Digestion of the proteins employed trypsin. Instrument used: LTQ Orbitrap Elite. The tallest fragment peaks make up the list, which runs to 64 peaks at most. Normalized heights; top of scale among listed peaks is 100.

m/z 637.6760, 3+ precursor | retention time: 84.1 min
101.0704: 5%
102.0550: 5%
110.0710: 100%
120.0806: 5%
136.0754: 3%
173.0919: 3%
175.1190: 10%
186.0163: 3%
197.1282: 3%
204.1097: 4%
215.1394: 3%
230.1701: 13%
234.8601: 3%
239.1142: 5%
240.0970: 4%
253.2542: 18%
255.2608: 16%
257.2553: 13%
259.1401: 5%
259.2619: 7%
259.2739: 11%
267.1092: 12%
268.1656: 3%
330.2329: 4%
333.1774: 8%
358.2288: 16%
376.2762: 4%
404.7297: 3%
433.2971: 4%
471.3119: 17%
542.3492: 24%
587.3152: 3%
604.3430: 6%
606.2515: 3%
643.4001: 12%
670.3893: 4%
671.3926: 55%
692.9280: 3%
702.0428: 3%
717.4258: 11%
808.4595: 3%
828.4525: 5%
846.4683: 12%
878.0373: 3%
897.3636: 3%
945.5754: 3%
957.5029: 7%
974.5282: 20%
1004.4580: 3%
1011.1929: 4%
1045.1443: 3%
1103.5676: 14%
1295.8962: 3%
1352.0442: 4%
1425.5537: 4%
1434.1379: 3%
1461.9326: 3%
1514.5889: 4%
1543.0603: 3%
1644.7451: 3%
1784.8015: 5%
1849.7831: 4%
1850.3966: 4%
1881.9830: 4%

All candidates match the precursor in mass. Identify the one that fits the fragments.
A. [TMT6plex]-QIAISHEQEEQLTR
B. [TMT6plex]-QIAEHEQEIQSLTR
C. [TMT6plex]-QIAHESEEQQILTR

[TMT6plex]-QIAEHEQEIQSLTR, option B. The b and y ions that match come to 4 for A, 12 for B and 7 for C.

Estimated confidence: very strong, 99%
Labelled peaks: 175.1190 (y1+), 604.3430 (y5+), 717.4258 (y6+), 846.4683 (y7+), 974.5282 (y8+), 1103.5676 (y9+), 358.2288 (b1+), 471.3119 (b2+), 542.3492 (b3+), 671.3926 (b4+), 808.4595 (b5+), 404.7297 (b5++), 259.1401 (y2-NH3+), 587.3152 (y5-NH3+), 828.4525 (y7-H2O+), 957.5029 (y8-NH3+), 330.2329 (a1+), 643.4001 (a4+), 197.1282 (internal LT-H2O), 215.1394 (internal LT), 239.1142 (internal EH-CO), 267.1092 (internal EH), 101.0704 (immonium Q), 102.0550 (immonium E), 110.0710 (immonium H), 230.1701 (whole tag)